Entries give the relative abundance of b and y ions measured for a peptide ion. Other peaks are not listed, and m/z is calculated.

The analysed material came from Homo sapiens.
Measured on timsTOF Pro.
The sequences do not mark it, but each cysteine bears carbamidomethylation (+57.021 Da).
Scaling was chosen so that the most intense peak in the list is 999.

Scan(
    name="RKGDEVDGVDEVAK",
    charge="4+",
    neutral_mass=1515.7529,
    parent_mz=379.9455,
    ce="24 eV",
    mz=np.array([342.22, 343.19, 359.19, 446.26, 457.25, 536.26, 561.29, 586.29, 800.39, 857.41, 1071.51]),
    rel=np.array([333, 515, 666, 356, 538, 999, 477, 711, 295, 469, 439]),
    ann=["b3", "b6 2+", "y7 2+", "y4", "b4", "b10 2+", "y5", "b5", "b7", "b8", "b10"]
)

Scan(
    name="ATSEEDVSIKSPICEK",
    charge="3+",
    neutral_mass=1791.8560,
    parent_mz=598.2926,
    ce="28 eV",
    mz=np.array([323.67, 436.19, 580.82, 633.24, 646.32, 702.86, 733.35, 810.89, 861.42, 861.45, 1061.57]),
    rel=np.array([669, 606, 488, 732, 472, 999, 511, 621, 763, 165, 480]),
    ann=["y5 2+", "y3", "y10 2+", "b6", "y5", "y12 2+", "y6", "y14 2+", "y15 2+", "y7", "y9"]
)

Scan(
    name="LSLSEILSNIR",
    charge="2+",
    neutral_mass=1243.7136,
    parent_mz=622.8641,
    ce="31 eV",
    mz=np.array([314.21, 401.24, 402.25, 489.28, 530.28, 602.36, 643.37, 715.45, 756.45, 844.49, 931.52, 1044.60, 1131.64]),
    rel=np.array([317, 208, 577, 202, 282, 999, 102, 813, 147, 509, 519, 291, 304]),
    ann=["b3", "b4", "y3", "y4", "b5", "y5", "b6", "y6", "b7", "y7", "y8", "y9", "y10"]
)

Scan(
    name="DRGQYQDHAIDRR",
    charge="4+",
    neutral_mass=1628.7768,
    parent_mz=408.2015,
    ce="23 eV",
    mz=np.array([272.14, 315.69, 331.22, 384.22, 432.19, 441.73, 446.25, 457.22, 505.76, 559.33, 620.28, 863.36]),
    rel=np.array([342, 999, 561, 421, 51, 573, 56, 359, 348, 640, 174, 415]),
    ann=["b2", "y5 2+", "y2", "y6 2+", "b7 2+", "y7 2+", "y3", "b4", "y8 2+", "y4", "b5", "b7"]
)

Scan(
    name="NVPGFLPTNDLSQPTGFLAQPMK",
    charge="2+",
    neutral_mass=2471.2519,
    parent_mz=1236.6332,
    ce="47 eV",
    mz=np.array([375.21, 503.26, 515.26, 574.30, 628.35, 725.40, 834.45, 891.48, 940.49, 1089.58, 1168.60, 1304.67]),
    rel=np.array([999, 260, 800, 540, 766, 329, 130, 438, 472, 410, 171, 253]),
    ann=["y3", "y4", "b5", "y5", "b6", "b7", "y7", "y8", "b9", "y10", "b11", "y12"]
)

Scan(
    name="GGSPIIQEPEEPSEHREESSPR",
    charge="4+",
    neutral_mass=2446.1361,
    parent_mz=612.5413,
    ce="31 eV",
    mz=np.array([299.14, 412.22, 446.24, 499.24, 525.30, 607.28, 655.81, 704.32, 720.33, 784.85, 833.38, 860.42, 879.46, 961.93, 997.48, 1310.61]),
    rel=np.array([148, 214, 394, 345, 118, 217, 999, 246, 246, 197, 200, 164, 312, 233, 69, 39]),
    ann=["b4", "b5", "y4", "y8 2+", "b6", "y10 2+", "y11 2+", "y6", "y12 2+", "y13 2+", "y14 2+", "y7", "b9", "y16 2+", "y8", "y11"]
)

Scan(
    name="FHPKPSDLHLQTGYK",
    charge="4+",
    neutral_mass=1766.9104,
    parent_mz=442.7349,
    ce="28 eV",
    mz=np.array([285.13, 310.18, 355.20, 367.20, 382.19, 405.20, 423.73, 461.74, 468.25, 480.27, 530.27, 537.78, 581.30, 596.30, 607.34, 629.82, 693.87, 694.37, 709.39, 809.39, 811.41, 846.45, 922.48, 959.53, 1059.54, 1074.56, 1161.59, 1172.62]),
    rel=np.array([549, 409, 380, 421, 345, 438, 502, 573, 958, 491, 403, 929, 999, 888, 438, 520, 444, 105, 660, 240, 339, 602, 380, 543, 321, 117, 58, 432]),
    ann=["b2", "y2", "y6 2+", "y3", "b3", "b7 2+", "y7 2+", "b8 2+", "y4", "y8 2+", "b9 2+", "y9 2+", "y10 2+", "y5", "b5", "y11 2+", "y12 2+", "b6", "y6", "b7", "b14 2+", "y7", "b8", "y8", "b9", "y9", "y10", "b10"]
)

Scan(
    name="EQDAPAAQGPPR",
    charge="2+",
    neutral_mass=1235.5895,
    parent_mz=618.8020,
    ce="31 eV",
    mz=np.array([369.22, 373.14, 426.25, 444.17, 541.23, 554.30, 612.26, 625.34, 683.30, 696.38, 793.43, 864.47, 965.43, 979.50]),
    rel=np.array([437, 144, 240, 252, 281, 85, 81, 44, 999, 215, 407, 507, 263, 100]),
    ann=["y3", "b3", "y4", "b4", "b5", "y5", "b6", "y6", "b7", "y7", "y8", "y9", "b10", "y10"]
)

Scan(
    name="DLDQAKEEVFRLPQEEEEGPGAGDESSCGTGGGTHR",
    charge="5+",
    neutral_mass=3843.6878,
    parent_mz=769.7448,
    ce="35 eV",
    mz=np.array([312.18, 336.17, 344.15, 451.70, 470.25, 472.20, 527.27, 543.24, 584.29, 666.33, 685.34, 689.28, 722.88, 742.36, 753.31, 771.40, 800.38, 801.83, 830.34, 835.43, 894.86, 899.95, 902.39, 964.47, 1028.99, 1076.45, 1093.52, 1122.03, 1320.52]),
    rel=np.array([527, 272, 204, 427, 481, 381, 613, 295, 300, 731, 359, 377, 999, 277, 409, 390, 295, 431, 254, 390, 495, 213, 250, 309, 322, 318, 182, 440, 100]),
    ann=["y2", "b6 2+", "b3", "y9 2+", "y4", "b4", "y5", "b5", "y6", "b11 2+", "y7", "y14 2+", "b12 2+", "y8", "y16 2+", "b13 2+", "b7", "y17 2+", "y18 2+", "b14 2+", "y19 2+", "b15 2+", "y9", "b16 2+", "b17 2+", "y11", "b18 2+", "b19 2+", "y13"]
)

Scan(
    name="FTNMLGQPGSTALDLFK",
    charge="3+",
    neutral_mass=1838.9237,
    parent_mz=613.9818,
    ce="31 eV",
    mz=np.array([294.18, 363.17, 494.21, 522.29, 524.79, 607.29, 635.38, 664.31, 706.41, 792.37, 807.46, 894.49, 951.51, 1048.57, 1176.63, 1346.73]),
    rel=np.array([836, 639, 496, 999, 306, 374, 449, 313, 646, 394, 476, 571, 333, 353, 401, 231]),
    ann=["y2", "b3", "b4", "y4", "y10 2+", "b5", "y5", "b6", "y6", "b7", "y7", "y8", "y9", "y10", "y11", "y13"]
)

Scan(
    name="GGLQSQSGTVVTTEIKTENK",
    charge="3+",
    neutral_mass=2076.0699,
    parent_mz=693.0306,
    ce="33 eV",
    mz=np.array([228.13, 356.19, 390.20, 443.22, 481.76, 491.25, 532.29, 571.28, 581.82, 619.34, 631.35, 658.32, 681.88, 710.39, 732.43, 753.90, 817.93, 844.45, 861.45, 861.47, 925.48, 962.52, 1063.56, 1162.63, 1261.70]),
    rel=np.array([874, 500, 508, 891, 691, 466, 924, 483, 999, 375, 974, 375, 591, 758, 483, 791, 724, 932, 616, 916, 741, 341, 608, 366, 183]),
    ann=["b3", "b4", "y3", "b5", "y8 2+", "y4", "y9 2+", "b6", "y10 2+", "y5", "y11 2+", "b7", "y12 2+", "y13 2+", "y6", "y14 2+", "y15 2+", "b17 2+", "y16 2+", "y7", "y17 2+", "y8", "y9", "y10", "y11"]
)